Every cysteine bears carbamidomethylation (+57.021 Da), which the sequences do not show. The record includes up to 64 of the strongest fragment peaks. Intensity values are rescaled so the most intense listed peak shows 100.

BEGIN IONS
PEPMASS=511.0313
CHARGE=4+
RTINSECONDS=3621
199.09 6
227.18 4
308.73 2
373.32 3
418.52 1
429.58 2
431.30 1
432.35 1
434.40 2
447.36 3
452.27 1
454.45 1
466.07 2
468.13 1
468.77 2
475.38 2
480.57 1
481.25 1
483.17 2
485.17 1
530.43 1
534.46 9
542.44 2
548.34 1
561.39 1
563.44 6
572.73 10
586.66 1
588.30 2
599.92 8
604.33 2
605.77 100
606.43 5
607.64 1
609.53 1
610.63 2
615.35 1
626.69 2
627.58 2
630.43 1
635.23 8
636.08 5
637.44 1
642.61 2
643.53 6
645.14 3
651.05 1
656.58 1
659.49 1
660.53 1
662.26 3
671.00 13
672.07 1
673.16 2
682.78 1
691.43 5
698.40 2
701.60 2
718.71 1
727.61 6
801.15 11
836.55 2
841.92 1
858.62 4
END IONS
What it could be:
- LIVDFLASVHNTDNKKLN (almost certain, 99%)
Chemical formula: C91H149N25O28
Calculated mass: 2040.1004 Da
Species: Mus musculus
Residues whose order the peaks leave open: S8-D13, N14-N18
Peak assignments: {"y5 2+": 308.73, "y11 2+": 635.23, "y12 2+": 671.00, "y13 2+": 727.61, "y14 2+": 801.15, "y14 3+": 534.46, "y15 2+": 858.62, "y15 3+": 572.73, "y17 3+": 643.53, "b2": 227.18, "b5": 588.30, "a2": 199.09, "b11 2+ or y16 3+": 605.77}

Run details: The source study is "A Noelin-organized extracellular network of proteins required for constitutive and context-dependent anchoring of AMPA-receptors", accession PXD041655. The study covers Mus musculus and Rattus norvegicus. Experimental condition: method: Orbitrap Elite, nanoLC-MS/MS, CID top-10, positive; genotype: wild type; treatment: affinity purification with anti-GluA1-4 antibody mix. Protease: trypsin. The data were collected using CID fragmentation. Fragment tolerance: 0.5 m/z.